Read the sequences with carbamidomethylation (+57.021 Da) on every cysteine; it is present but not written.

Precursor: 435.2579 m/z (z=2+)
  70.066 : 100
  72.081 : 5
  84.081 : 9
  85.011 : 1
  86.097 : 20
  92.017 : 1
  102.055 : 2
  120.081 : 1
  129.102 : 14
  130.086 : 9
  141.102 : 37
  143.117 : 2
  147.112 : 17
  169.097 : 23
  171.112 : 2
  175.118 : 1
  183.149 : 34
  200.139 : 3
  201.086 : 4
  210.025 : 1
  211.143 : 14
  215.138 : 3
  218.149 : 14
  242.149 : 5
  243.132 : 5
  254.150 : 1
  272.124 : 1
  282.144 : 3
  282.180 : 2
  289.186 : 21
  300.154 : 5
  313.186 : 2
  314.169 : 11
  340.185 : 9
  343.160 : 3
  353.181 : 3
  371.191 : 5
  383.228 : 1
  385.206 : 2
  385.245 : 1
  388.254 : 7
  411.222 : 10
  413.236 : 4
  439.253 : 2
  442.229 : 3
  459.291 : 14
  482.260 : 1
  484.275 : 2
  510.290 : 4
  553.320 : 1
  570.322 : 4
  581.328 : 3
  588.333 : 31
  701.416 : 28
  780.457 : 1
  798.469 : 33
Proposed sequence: APLEAVAAK (confident)
Theoretical neutral mass: 868.5018 Da
Error: -0.7 ppm
Share of listed intensity explained: 95%
Backbone bonds with an ion: 8 of 8
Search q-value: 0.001
Species: Homo sapiens
Ions assigned: 70.066 imm(P), 72.081 imm(V), 84.081 imm(K-NH3), 86.097 imm(L/I), 102.055 imm(E), 129.102 y1-H2O, 130.086 y1-NH3, 141.102 a2, 143.117 int. AV-CO, 147.112 y1, 169.097 b2, 171.112 int. AV, 183.149 int. PL-CO, 200.139 y2-H2O, 201.086 int. EA, 211.143 int. PL, 215.138 int. LE-CO, 218.149 y2, 242.149 int. AVA, 243.132 int. LE, 282.144 int. EAV-H2O, 282.180 b3, 289.186 y3, 300.154 int. EAV, 313.186 int. AVAA, 314.169 int. LEA, 340.185 int. PLE, 371.191 int. EAVA, 383.228 a4, 388.254 y4, 411.222 b4, 413.236 int. LEAV, 459.291 y5, 482.260 b5, 510.290 int. PLEAV, 570.322 y6-H2O, 581.328 b6, 588.333 y6, 701.416 y7, 780.457 y8-H2O, 798.469 y8

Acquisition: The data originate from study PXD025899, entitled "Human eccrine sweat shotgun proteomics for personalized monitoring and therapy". The sample under study is from Homo sapiens. Sample conditions: material: eccrine sweat; clinical group: healthy. Digestion of the proteins employed trypsin. Mass spectrometer used: Q Exactive Plus. Where isotope peaks gave a fragment's charge, it was converted to its singly charged m/z.